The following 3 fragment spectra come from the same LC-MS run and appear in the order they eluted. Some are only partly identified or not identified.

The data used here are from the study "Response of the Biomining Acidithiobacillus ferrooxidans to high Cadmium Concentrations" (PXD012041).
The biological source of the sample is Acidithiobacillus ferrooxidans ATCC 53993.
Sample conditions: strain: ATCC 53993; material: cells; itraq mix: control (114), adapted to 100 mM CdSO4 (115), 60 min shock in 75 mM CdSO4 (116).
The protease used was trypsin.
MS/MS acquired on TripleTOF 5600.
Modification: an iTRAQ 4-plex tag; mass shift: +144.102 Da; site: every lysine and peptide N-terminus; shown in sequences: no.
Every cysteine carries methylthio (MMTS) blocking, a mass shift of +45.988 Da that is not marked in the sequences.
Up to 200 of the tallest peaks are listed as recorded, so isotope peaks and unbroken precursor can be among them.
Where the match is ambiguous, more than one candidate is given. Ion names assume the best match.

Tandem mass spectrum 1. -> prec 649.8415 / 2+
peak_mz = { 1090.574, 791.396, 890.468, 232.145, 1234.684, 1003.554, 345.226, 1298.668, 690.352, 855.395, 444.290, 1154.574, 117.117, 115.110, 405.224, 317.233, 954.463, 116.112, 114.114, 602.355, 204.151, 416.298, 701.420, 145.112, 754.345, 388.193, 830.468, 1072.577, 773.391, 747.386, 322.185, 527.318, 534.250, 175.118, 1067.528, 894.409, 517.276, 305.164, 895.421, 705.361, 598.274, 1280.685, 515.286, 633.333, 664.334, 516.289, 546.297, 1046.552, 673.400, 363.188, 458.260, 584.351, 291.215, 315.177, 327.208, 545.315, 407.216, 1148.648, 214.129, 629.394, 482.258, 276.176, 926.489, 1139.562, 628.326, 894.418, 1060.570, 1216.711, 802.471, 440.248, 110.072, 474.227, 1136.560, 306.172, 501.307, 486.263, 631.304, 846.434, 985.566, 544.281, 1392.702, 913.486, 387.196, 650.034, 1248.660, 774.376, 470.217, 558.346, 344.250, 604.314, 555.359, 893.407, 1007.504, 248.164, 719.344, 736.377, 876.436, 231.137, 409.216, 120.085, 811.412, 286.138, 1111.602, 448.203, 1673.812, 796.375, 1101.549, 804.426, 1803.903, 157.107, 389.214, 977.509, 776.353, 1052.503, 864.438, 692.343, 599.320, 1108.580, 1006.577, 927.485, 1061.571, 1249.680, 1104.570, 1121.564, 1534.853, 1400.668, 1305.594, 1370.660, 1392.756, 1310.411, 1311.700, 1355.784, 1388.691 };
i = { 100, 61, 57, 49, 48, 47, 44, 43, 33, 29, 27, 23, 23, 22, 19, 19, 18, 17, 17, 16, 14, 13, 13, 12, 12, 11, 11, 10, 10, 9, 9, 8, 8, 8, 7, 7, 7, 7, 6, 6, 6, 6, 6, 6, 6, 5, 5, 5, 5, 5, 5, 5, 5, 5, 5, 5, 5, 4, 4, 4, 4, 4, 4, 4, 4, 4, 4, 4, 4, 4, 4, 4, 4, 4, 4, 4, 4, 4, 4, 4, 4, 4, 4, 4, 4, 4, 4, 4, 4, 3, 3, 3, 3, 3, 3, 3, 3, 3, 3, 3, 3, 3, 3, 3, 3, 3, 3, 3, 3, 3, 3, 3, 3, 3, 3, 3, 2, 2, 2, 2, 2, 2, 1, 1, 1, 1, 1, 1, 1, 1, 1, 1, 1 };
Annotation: 175.118 [y1], 322.185 [y2], 598.274 [y4], 754.345 [y6], 855.395 [y7], 954.463 [y8], 1067.528 [y9], 232.145 [b1], 345.226 [b2], 444.290 [b3], 602.355 [b5], 701.420 [b6], 830.468 [b7], 977.509 [b8], 157.107 [y1-H2O], 305.164 [y2-NH3], 405.224 [y3-CH4SO], 633.333 [y5-CH4SO], 690.352 [y6-CH4SO], 791.396 [y7-CH4SO], 890.468 [y8-CH4SO], 1003.554 [y9-CH4SO], 327.208 [b2-H2O], 527.318 [b4-H2O], 584.351 [b5-H2O], 1060.570 [b9-CH4SO], 317.233 [a2], 416.298 [a3], 802.471 [a7], 286.138 [internal GVE], 114.114 [reporter ion], 115.110 [reporter ion], 116.112 [reporter ion], 117.117 [reporter ion], 1061.571 [b9-CH4SO isotope]
Best hit: SIVTGVEM(ox)FR (very high)
Mods: oxidation on M8
Matched intensity: 51%
Bonds covered: 9 of 9

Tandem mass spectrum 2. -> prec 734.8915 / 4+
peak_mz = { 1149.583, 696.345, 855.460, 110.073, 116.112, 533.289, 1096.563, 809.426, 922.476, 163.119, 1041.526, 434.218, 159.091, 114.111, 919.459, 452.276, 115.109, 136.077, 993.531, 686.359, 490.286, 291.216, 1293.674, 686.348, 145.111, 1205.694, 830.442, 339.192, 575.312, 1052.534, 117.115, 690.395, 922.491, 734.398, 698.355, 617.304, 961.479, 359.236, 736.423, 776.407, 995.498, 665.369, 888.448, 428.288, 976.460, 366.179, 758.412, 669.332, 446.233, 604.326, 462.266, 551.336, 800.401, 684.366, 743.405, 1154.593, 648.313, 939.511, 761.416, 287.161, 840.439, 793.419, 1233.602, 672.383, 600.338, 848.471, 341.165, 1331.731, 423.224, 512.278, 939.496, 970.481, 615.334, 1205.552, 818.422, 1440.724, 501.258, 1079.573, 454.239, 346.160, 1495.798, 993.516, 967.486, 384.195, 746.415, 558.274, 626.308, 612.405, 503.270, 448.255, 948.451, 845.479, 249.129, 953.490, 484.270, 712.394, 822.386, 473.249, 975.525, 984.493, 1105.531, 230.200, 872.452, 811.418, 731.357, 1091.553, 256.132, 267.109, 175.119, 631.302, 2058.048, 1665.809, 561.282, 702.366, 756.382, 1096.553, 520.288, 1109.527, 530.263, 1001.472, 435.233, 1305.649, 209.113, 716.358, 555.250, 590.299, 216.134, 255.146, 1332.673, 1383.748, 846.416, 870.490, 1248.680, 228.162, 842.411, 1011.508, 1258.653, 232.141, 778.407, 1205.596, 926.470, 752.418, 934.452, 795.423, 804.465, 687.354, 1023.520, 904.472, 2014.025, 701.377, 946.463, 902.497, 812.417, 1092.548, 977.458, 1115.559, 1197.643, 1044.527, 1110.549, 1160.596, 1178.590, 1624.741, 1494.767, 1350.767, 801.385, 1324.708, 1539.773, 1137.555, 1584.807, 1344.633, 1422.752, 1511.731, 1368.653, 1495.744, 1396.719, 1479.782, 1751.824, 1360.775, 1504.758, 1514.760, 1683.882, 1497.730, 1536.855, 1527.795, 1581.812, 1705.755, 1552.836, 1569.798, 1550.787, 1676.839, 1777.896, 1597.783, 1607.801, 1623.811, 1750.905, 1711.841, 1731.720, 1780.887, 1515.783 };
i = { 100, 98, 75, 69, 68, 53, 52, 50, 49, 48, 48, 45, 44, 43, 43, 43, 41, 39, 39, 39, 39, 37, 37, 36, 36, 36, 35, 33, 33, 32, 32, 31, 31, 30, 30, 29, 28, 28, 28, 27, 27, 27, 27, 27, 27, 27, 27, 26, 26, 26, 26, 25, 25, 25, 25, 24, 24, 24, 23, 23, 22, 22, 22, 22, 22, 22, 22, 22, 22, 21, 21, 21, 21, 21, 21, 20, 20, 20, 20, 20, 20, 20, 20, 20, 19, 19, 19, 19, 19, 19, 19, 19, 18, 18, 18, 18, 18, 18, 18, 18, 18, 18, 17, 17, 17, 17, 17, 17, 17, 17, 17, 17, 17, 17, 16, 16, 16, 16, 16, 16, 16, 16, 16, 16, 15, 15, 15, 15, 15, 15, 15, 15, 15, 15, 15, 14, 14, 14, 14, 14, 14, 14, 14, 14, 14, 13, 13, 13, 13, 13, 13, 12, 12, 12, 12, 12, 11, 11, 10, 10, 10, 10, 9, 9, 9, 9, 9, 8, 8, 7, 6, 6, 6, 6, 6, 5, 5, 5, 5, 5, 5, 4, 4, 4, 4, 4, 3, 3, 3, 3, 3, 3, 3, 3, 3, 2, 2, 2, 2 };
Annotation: 175.119 [y1], 919.459 [y8], 1105.531 [y10], 1305.649 [y12], 1504.758 [y14], 339.192 [b2], 452.276 [b3], 551.336 [b4], 922.491 [b8], 993.516 [b9], 575.312 [b11++], 1248.680 [b12], 752.418 [b15++], 758.412 [y7-CH4SO], 776.407 [b7-NH3], 904.472 [b8-H2O], 975.525 [b9-H2O], 672.383 [b13-H2O++], 743.405 [b15-H2O++], 110.073 [immonium H], 145.111 [whole tag], 114.111 [reporter ion], 115.109 [reporter ion], 116.112 [reporter ion], 117.115 [reporter ion]
Best hit: GHLVNAGEAVGVIAAQSIGEPGTQLTM(ox)R (high)
Mods: oxidation on M27
Matched intensity: 18%
Bonds covered: 13 of 27

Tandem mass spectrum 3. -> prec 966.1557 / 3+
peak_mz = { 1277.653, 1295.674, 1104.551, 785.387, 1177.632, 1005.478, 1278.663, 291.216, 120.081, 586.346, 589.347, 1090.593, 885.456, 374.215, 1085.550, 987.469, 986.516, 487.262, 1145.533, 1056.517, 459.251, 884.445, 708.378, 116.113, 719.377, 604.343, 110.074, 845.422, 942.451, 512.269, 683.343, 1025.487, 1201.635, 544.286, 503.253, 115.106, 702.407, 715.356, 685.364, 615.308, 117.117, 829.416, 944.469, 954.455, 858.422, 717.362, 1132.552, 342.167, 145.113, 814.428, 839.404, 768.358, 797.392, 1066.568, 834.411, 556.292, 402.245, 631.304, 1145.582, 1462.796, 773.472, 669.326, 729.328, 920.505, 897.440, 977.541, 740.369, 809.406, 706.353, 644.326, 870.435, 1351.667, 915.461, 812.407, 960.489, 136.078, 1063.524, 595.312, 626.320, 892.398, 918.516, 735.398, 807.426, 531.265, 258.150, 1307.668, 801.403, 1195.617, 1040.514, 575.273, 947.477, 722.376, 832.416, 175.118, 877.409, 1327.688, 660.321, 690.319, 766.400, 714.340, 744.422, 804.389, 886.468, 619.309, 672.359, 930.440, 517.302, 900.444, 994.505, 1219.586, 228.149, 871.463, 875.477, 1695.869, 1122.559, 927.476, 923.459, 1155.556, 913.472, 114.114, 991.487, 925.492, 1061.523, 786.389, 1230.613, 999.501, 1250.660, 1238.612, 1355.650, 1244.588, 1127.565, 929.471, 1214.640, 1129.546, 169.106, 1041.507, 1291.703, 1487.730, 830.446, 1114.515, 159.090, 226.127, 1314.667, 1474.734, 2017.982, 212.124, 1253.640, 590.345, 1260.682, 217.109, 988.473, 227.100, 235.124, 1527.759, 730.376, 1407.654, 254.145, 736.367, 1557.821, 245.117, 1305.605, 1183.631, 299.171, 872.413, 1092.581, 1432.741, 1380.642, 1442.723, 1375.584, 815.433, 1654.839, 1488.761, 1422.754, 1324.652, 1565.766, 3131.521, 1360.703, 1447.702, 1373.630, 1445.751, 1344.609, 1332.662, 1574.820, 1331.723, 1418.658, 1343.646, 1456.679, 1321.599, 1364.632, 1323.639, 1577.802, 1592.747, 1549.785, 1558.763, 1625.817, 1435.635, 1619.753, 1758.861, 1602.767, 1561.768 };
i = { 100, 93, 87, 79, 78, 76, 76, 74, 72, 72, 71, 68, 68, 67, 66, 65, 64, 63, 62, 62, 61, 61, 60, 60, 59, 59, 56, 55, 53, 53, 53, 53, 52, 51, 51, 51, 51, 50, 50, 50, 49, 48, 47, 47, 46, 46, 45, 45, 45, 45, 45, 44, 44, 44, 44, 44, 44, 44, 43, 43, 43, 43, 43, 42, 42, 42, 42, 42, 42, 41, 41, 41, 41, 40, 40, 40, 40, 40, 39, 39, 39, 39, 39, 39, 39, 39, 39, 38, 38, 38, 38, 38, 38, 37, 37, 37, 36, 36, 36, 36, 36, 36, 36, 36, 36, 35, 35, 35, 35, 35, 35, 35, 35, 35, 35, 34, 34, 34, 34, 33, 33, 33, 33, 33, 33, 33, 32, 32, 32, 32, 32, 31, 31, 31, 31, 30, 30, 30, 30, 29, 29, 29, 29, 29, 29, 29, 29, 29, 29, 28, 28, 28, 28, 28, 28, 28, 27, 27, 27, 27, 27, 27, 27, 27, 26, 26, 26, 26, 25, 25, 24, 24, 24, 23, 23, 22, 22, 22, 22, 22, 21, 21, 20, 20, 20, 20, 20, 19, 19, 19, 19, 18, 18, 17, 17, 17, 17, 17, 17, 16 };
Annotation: -
Best hit: unidentified